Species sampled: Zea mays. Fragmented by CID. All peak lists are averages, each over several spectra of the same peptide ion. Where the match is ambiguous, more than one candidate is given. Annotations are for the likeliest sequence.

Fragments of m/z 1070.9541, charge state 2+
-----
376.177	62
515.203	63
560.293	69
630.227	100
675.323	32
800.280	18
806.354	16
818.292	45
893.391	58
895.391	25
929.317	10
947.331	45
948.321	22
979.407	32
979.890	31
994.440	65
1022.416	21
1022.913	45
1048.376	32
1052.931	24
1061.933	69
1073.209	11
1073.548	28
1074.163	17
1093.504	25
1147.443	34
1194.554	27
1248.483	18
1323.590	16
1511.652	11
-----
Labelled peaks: {"376.177": "y(3) +NDK", "560.293": "y(5) +AI", "675.323": "y(6) +D", "806.354": "y(7) +M", "893.391": "y(8) +S", "994.440": "y(9) +T", "1093.504": "y(10) +V", "1194.554": "y(11) +T", "1323.590": "y(12) +E", "1511.652": "y(14) +GM", "1022.416": "y(20)^2", "515.203": "b(6)", "630.227": "b(7) +D", "818.292": "b(9) +GM", "947.331": "b(10) +E", "1048.376": "b(11) +T", "1147.443": "b(12) +V", "1248.483": "b(13) +T", "800.280": "b(9)-H2O", "929.317": "b(10)-H2O", "1061.933": "precursor-H2O^2", "948.321": "b(10) M+1", "1022.913": "y(20)^2 M+1"}
What it could be:
1) PSGTGDDGMETVTSMDAINDK | 0.99
PTMs: none; Bonds covered: 12 of 20; Order not fixed by the main ion series: S2-D6, G8-M9, A17-I18, N19-K21